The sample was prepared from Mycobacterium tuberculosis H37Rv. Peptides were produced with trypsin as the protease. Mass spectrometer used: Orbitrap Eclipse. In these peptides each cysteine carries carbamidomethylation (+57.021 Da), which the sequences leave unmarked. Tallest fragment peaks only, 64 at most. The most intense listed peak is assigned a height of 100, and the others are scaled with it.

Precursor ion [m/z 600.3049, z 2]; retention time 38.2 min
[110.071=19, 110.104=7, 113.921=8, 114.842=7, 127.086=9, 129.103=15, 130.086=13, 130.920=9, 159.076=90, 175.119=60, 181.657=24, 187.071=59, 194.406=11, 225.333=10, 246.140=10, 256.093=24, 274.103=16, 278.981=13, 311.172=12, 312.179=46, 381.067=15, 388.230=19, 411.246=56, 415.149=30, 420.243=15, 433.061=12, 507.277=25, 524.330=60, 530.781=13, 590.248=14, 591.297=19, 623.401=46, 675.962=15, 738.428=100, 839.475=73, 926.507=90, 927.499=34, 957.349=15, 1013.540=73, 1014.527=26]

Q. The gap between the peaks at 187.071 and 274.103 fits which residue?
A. Gap: 87.032 | Match: serine (S) | Residue mass: 87.032

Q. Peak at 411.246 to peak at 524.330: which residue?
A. That is a gap of 113.084, so it matches leucine or isoleucine (L/I) (residue mass 113.084).

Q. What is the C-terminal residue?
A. That is arginine (R).

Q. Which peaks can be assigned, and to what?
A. 110.07 is imm. H, 159.08 is a2, 175.12 is y1, 187.07 is b2, 256.09 is b3-H2O, 274.10 is b3, 312.18 is y2, 411.25 is y3, 420.24 is y7^2+, 507.28 is y9^2+, 524.33 is y4, 591.30 is p-H2O^2+, 623.40 is y5, 738.43 is y6, 839.48 is y7, 926.51 is y8, 1013.54 is y9

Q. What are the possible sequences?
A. DASSTDVIVHR (confidence 0.99)

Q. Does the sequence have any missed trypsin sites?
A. Count: 0.

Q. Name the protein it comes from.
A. Dioxygenase (Rv0913c, I6Y551), residues 134 to 144.